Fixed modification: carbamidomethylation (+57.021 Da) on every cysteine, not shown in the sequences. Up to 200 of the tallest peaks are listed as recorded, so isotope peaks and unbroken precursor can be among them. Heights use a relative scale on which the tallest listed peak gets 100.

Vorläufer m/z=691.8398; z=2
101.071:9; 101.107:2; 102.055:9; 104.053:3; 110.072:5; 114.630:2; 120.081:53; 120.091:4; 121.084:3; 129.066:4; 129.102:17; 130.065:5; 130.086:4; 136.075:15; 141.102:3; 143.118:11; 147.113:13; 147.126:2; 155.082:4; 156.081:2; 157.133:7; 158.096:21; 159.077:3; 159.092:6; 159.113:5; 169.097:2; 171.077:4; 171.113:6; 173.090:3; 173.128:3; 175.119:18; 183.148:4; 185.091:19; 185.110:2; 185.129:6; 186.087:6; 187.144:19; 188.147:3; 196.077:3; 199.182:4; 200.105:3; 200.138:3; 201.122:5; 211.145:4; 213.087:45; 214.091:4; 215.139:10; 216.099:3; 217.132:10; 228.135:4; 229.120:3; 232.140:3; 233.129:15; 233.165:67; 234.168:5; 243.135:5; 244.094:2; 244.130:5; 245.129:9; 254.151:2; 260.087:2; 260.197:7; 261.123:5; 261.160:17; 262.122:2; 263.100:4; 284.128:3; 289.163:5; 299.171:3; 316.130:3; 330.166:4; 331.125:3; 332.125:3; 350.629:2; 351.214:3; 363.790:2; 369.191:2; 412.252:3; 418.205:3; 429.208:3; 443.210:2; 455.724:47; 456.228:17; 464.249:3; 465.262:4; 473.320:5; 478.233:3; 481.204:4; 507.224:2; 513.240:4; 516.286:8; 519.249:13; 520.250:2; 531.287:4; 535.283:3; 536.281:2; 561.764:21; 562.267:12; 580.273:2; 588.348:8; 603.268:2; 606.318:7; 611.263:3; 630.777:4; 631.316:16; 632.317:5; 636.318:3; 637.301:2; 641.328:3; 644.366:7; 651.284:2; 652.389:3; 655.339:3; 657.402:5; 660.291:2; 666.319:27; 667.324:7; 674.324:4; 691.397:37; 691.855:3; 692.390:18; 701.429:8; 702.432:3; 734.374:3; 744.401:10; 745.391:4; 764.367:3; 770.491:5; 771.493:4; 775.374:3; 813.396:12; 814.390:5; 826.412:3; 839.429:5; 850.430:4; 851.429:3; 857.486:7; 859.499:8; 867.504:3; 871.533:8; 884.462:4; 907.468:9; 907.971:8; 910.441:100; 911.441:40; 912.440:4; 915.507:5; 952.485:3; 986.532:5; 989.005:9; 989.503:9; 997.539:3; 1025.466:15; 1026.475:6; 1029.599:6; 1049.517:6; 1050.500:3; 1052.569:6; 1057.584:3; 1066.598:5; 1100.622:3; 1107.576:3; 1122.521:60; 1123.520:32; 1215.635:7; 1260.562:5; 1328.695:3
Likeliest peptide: FIPDPFFTEGGR [high]
Molecular formula: C66H91N15O18; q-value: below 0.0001
Fragment ions: 102.055 immonium E, 120.081 immonium F, 121.084 immonium F M+1, 175.119 y1, 183.148 internal-IP-CO, 185.091 internal-PD-CO, 211.145 internal-IP, 213.087 internal-PD, 214.091 internal-PD M+1, 217.132 internal-PF-CO, 232.140 y2, 233.165 a2, 234.168 a2 M+1, 244.094 internal-EGG, 245.129 internal-PF, 261.160 b2, 289.163 y3, 418.205 y4, 455.724 y8 2+, 456.228 y8 2+ M+1, 507.224 internal-DPFF, 513.240 y9 2+, 519.249 y5, 520.250 y5 M+1, 561.764 y10 2+, 562.267 y10 2+ M+1, 666.319 y6, 667.324 y6 M+1, 813.396 y7, 910.441 y8, 911.441 y8 M+1, 912.440 y8 M+2, 1025.466 y9, 1026.475 y9 M+1, 1122.521 y10, 1123.520 y10 M+1

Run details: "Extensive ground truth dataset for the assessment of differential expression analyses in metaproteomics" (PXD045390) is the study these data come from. The enzyme used for digestion was trypsin. Instrument and fragmentation method: Orbitrap Exploris 480, HCD.